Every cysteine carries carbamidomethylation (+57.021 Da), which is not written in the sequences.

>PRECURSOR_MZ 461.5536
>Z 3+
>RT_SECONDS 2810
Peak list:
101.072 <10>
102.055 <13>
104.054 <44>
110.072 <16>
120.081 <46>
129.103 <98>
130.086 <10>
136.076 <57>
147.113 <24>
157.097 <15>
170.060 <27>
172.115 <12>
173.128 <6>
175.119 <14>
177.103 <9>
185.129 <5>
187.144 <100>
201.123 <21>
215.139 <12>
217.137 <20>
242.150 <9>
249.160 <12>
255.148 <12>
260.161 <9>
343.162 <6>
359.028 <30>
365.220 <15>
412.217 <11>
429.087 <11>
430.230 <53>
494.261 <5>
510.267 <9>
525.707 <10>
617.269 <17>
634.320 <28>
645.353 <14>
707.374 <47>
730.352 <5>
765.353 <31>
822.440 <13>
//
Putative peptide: MLSSAYISDHMK (0.90)
PTMs: none; Elemental formula: C59H95N15O19S2; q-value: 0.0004; From protein: Myc-associated zinc finger protein (MAZ, P56270); Observed mass: 1381.639 Da
Ions assigned: 104.054 [imm M], 110.072 [imm H], 129.103 [y1-H2O], 130.086 [y1-NH3], 136.076 [imm Y], 147.113 [y1], 217.137 [a2], 617.269 [y5], 730.352 [y6]

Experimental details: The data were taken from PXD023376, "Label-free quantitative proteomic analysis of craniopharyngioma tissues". Sample organism: Homo sapiens. Sample details: material: tumor tissue; clinical group: papillary craniopharyngioma. Digestion enzyme: trypsin. Setup: Q Exactive Plus, HCD.